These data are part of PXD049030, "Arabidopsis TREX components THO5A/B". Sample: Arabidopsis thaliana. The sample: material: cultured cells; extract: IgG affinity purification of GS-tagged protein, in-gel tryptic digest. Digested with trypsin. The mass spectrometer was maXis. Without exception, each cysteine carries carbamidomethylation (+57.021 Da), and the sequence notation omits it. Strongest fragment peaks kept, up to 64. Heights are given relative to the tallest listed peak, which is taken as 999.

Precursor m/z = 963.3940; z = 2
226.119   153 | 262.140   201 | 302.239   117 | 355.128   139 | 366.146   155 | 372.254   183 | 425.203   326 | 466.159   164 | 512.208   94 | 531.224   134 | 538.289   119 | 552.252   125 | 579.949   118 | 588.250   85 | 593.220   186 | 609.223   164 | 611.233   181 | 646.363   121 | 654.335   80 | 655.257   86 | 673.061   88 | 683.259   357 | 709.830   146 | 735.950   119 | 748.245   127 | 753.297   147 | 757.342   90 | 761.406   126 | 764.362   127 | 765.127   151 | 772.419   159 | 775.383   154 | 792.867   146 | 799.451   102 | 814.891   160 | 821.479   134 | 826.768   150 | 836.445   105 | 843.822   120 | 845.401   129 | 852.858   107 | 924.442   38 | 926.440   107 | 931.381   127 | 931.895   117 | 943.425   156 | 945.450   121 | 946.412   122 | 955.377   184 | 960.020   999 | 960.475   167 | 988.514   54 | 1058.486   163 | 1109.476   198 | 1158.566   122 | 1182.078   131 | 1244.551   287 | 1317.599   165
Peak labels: {"y_2": 262.140, "y_3": 425.203, "y_4": 538.289, "y_8": 1058.486, "y_10": 1244.551, "b_8": 753.297, "y_7-NH3": 926.440, "y_15-NH3++": 852.858}
Call: GM(ox)DSGFAADDQYNLYDK, 90%
Modifications: oxidation on M2; Chemical formula: C82H116N20O32S; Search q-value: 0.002; Precursor neutral mass: 1924.773 Da; Order not fixed by the main ion series: G1-A7, D10-N13, D16-K17